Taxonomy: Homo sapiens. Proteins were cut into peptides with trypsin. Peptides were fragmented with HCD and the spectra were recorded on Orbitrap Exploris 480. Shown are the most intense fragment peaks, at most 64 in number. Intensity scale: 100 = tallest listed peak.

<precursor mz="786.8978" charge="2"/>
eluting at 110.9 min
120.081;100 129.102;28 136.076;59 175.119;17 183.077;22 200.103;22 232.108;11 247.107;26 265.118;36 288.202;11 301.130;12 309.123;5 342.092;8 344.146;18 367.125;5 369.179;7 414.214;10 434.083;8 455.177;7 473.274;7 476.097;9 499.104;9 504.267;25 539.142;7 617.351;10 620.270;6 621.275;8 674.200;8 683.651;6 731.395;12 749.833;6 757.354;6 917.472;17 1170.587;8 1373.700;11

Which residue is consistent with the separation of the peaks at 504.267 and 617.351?
Observed difference: 113.084. Matching residue: leucine or isoleucine (L/I). Residue mass: 113.084.

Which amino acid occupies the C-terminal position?
Arginine (R)

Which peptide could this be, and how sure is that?
M(ox)VRTINLYYNNR
ID confidence: secure, 99%

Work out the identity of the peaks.
m/z 136.076: imm Y
m/z 247.107: b2
m/z 504.267: b4
m/z 175.119: y1
m/z 731.395: b6
m/z 617.351: b5
m/z 1170.587: b9

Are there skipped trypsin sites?
Missed after R3; count 1.

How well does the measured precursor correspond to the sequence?
Calculation gives m/z 786.9012, hence an error of -4.3 ppm.

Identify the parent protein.
E3 ubiquitin-protein ligase UBR4 (UBR4, Q5T4S7), residues 3586 to 3597.